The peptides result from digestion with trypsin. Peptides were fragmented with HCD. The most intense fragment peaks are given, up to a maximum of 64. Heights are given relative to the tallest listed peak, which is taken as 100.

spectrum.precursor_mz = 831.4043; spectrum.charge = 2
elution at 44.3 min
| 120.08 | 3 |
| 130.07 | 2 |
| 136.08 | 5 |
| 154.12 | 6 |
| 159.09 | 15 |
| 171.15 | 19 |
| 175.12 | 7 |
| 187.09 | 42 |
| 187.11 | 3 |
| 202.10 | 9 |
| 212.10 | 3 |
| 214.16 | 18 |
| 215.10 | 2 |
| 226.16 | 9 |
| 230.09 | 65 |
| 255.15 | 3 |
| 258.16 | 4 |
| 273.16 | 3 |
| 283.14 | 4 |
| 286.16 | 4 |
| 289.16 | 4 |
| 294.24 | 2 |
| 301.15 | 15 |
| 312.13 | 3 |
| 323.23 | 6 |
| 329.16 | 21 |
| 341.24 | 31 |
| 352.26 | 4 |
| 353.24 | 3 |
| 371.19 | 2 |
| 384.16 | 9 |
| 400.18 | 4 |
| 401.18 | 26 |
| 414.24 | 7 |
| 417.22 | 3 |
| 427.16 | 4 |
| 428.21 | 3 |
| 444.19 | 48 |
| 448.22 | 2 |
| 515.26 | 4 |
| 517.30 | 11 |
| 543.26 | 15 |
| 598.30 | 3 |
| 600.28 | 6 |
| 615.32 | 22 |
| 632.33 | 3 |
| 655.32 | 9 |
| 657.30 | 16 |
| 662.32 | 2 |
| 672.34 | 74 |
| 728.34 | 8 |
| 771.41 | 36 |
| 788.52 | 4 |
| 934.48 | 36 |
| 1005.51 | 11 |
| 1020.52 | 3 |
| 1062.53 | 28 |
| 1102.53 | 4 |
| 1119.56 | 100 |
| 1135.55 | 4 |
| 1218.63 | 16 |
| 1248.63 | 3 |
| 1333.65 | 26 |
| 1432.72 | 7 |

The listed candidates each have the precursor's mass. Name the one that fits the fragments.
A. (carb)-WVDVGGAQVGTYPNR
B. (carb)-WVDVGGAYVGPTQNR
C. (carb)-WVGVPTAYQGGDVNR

B, (carb)-WVDVGGAYVGPTQNR. Matches among the b and y ions: 16 for A, 20 for B and 7 for C.

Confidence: fairly confident
What each peak is:
* 175.12 = y1
* 289.16 = y2
* 417.22 = y3
* 615.32 = y5
* 672.34 = y6
* 771.41 = y7
* 934.48 = y8
* 1005.51 = y9
* 1062.53 = y10
* 1119.56 = y11
* 1218.63 = y12
* 1333.65 = y13
* 1432.72 = y14
* 230.09 = b1
* 329.16 = b2
* 444.19 = b3
* 543.26 = b4
* 600.28 = b5
* 657.30 = b6
* 728.34 = b7
* 598.30 = y5-NH3
* 655.32 = y6-NH3
* 1102.53 = y11-NH3
* 202.10 = a1
* 515.26 = a4
* 187.11 = int. VD-CO
* 215.10 = int. VD
* 371.19 = int. VDVG
* 136.08 = Imm-Y
* 159.09 = Imm-W